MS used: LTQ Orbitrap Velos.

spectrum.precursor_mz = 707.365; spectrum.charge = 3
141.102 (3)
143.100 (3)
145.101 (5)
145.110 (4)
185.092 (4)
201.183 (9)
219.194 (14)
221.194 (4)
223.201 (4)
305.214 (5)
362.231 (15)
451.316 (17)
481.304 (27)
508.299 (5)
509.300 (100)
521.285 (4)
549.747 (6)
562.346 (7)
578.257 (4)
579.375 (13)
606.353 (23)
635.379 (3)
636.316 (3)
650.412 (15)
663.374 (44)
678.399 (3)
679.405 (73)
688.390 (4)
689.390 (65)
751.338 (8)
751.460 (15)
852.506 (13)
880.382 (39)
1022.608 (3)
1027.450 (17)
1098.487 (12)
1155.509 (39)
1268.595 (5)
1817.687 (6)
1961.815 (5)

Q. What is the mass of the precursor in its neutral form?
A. (m/z − 1.00728) × 3 = 2119.073 Da.

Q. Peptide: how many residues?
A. A total of 14 residues.

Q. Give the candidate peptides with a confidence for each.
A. (+304.21)-TDDDEFAGLTTAQK(+304.21)
Est. probability: 99%

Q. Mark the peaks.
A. 451.316: y1 | 579.375: y2 | 650.412: y3 | 751.460: y4 | 852.506: y5 | 1022.608: y7 | 521.285: b2 | 636.316: b3 | 751.338: b4 | 880.382: b5 | 1027.450: b6 | 1098.487: b7 | 1155.509: b8 | 1268.595: b9 | 562.346: y2-17 | 305.214: intact tag